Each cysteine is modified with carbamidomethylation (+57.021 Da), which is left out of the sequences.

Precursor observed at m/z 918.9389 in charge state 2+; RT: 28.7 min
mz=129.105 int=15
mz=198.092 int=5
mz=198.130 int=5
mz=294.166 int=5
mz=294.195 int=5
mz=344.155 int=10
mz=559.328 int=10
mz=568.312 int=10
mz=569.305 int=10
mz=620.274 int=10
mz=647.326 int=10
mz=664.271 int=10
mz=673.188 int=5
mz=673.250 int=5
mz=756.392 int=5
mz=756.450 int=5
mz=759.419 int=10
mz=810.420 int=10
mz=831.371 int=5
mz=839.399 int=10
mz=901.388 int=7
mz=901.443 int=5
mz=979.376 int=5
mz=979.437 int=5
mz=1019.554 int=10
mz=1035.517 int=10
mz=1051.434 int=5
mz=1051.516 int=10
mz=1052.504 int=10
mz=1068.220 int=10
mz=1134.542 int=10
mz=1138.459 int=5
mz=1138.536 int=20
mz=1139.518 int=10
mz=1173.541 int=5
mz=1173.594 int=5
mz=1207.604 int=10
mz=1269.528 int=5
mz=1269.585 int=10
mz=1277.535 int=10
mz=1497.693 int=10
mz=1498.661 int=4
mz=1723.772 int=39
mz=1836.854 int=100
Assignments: y9 at 1051.516, y10 at 1138.536, y11 at 1269.585, y13 at 1497.693, y15 at 1723.772, b8 at 901.388
ID: IPEDLMSDNTAENLFK (90%)
Modifications: none
Formula: C79H125N19O29S
Theoretical neutral mass: 1835.8611 Da
Error: +1.2 ppm
Cleavages seen: 6 of 15
Observed mass: 1835.863 Da
Order not shown by the fragments: P2-E3, D4-L5, N9-K16

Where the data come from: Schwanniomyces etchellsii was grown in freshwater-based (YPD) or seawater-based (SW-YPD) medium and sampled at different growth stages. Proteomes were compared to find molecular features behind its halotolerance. Sample conditions: organism: Schwanniomyces etchellsii; strain: CECT 11406; material: yeast cells. Digestion enzyme: trypsin. Acquisition instrument: TripleTOF 6600+.